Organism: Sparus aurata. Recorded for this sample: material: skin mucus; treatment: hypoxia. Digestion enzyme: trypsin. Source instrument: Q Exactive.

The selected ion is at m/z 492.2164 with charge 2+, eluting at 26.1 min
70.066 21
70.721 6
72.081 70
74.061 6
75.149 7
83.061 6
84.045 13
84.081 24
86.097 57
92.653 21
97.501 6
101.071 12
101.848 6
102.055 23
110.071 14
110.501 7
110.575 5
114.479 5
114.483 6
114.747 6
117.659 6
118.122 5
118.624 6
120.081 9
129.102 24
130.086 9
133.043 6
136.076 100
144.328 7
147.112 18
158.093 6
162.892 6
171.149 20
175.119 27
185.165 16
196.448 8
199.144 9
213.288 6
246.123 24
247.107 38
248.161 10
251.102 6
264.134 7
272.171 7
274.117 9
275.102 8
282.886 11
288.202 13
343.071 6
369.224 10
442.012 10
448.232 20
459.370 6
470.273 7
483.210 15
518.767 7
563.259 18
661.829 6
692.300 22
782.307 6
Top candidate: QYEDC(cam)LR
Confidence in the match: confident
Not ruled out: n/a
Modified residues: carbamidomethylation on C5 | Elemental formula: C40H62N12O15S | Share of listed intensity explained: 41% | Bond coverage: 5 of 6 | Protein: Plectin b (LOC115567390, A0A671WSJ2) | Residues: 1161-1167 | Protein's organism: Sparus aurata | Order not shown by the fragments: Q1-Y2
Ion assignments: Imm-Y = 136.076, Imm-L/I = 86.097, y1+ = 175.119, Imm-E = 102.055, y5+ = 692.300, y3+ = 448.232, y4+ = 563.259, parent-H2O++ = 483.210, Imm-E-H2O = 84.045, y2+ = 288.202, a1+ = 101.071, b2-H2O+ = 274.117, b2-NH3+ = 275.102, a2+ = 264.134, y1-NH3+ = 158.093, Imm-C(cam) = 133.043